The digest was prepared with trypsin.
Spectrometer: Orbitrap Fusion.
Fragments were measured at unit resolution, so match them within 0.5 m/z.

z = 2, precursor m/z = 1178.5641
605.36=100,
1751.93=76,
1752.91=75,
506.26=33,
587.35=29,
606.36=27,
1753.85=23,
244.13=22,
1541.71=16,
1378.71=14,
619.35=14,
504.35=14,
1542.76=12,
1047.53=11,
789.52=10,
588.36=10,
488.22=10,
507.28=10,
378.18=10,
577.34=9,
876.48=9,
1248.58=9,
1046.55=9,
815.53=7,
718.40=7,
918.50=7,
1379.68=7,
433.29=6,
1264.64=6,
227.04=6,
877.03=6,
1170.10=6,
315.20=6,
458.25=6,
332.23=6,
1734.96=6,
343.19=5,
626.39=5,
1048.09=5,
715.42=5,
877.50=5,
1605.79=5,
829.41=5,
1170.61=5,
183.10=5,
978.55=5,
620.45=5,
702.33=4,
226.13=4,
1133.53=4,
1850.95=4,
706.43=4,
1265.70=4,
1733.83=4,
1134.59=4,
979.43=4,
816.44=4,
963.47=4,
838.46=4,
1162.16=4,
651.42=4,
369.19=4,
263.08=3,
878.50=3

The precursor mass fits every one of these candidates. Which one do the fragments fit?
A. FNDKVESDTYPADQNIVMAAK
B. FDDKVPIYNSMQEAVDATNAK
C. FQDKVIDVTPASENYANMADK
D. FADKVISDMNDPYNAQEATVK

It's B: FDDKVPIYNSMQEAVDATNAK.

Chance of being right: 99%
Fragment ions: 263.08 b2+, 315.20 y3-NH3+, 332.23 y3+, 378.18 b3+, 433.29 y4+, 488.22 b4-H2O+, 504.35 y5+, 506.26 b4+, 507.28 b4+ iso1, 577.34 a5+, 587.35 b5-H2O+, 605.36 b5+, 606.36 b5+ iso1, 619.35 y6+, 620.45 y6+ iso1, 702.33 b6+, 718.40 y7+, 789.52 y8+, 815.53 b7+, 816.44 b7+ iso1, 876.48 y16++, 918.50 y9+, 978.55 b8+, 1046.55 y10+, 1047.53 y19++, 1264.64 y12+, 1265.70 y12+ iso1, 1378.71 y13+, 1379.68 y13+ iso1, 1541.71 y14+, 1542.76 y14+ iso1, 1733.83 y16-H2O+, 1734.96 y16-NH3+, 1751.93 y16+, 1752.91 y16+ iso1, 1850.95 y17+